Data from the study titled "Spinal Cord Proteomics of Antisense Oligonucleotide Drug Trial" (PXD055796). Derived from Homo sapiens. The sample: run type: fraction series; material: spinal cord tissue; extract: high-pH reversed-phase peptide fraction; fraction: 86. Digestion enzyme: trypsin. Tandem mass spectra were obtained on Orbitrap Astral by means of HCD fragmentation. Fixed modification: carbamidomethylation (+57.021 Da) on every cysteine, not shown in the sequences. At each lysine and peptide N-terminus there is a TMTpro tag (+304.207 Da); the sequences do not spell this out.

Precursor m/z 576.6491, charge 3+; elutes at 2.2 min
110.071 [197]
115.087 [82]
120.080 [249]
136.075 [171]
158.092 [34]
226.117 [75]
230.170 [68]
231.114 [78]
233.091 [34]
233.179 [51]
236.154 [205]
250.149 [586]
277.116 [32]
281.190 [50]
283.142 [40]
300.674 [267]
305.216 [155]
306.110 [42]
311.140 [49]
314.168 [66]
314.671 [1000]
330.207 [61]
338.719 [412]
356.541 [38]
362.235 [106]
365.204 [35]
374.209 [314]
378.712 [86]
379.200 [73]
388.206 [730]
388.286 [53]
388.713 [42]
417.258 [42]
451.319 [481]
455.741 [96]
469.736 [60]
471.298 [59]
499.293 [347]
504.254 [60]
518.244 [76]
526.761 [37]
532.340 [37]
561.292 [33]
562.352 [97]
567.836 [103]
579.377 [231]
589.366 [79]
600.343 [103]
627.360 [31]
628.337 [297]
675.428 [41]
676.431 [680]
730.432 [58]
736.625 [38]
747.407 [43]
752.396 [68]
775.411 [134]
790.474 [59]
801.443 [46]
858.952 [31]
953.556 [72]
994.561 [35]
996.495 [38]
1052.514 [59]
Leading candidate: GHEFYNPQK (0.99)
Calculated mass: 1726.9288 Da | Error: -1.9 ppm | Cleavages seen: 8 of 8 | From protein: mRNA export factor RAE1 (RAE1, P78406) | Residues: 341-349 | Organism: Homo sapiens
Fragment matches: 451.319 -> y1 +K, 579.377 -> y2 +Q, 676.431 -> y3 +P, 338.719 -> y3++, 790.474 -> y4 +N, 362.235 -> b1 +G, 499.293 -> b2 +H, 250.149 -> b2++, 628.337 -> b3 +E, 314.671 -> b3++, 775.411 -> b4 +F, 388.206 -> b4++, 469.736 -> b5++ +Y, 1052.514 -> b6 +N, 526.761 -> b6++, 562.352 -> y2-NH3, 330.207 -> y3-NH3++, 379.200 -> b4-H2O++, 518.244 -> b6-NH3++, 471.298 -> a2, 600.343 -> a3, 747.407 -> a4, 226.117 -> int PQ, 277.116 -> int EF, 283.142 -> int FY-CO, 311.140 -> int FY, 110.071 -> immonium H, 120.080 -> immonium F, 136.075 -> immonium Y, 305.216 -> cleaved tag